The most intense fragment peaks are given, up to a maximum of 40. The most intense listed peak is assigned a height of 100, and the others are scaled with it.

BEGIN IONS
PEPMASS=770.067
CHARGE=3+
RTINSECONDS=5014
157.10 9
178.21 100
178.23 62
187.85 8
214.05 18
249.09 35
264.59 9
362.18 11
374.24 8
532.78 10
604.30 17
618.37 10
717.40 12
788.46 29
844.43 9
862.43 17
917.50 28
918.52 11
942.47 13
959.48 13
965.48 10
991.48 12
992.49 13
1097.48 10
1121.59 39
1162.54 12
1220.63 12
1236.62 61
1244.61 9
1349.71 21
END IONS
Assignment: TM(ox)LELLNQLDGFEATK(gg)NIK
Match confidence: confident, 98%
Other contenders: none
Molecular formula: C100H166N26O34S
Calculated mass: 2307.1780 Da
Explained intensity: 50%
Observed mass: 2307.179 Da
Order not fixed by the main ion series: T1-M2, E4-L5, L6-Q8, A14-K16, N17-K19
Assigned peaks:
m/z 249.09: b2
m/z 362.18: b3
m/z 374.24: y3
m/z 532.78: y8^2
m/z 604.30: b5
m/z 788.46: y6
m/z 844.43: y14-NH3^2
m/z 917.50: y7
m/z 942.47: b8-NH3
m/z 959.48: b8
m/z 965.48: y16-NH3^2
m/z 1121.59: y9
m/z 1236.62: y10
m/z 1244.61: b11
m/z 1349.71: y11

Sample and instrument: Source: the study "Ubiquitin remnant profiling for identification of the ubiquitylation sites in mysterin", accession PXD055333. Species sampled: Homo sapiens. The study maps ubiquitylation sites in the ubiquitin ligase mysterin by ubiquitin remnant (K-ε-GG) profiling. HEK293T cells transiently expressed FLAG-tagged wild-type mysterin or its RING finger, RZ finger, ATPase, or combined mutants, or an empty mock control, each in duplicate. Recorded for this sample: strain: HEK293T; material: cells; genotype: mysterin RING finger mutant (H4014N) overexpression; extract: K-ε-GG ubiquitin remnant peptide enrichment. Digestion of the proteins employed trypsin. Tandem mass spectra were obtained on Orbitrap Fusion Lumos by means of HCD fragmentation.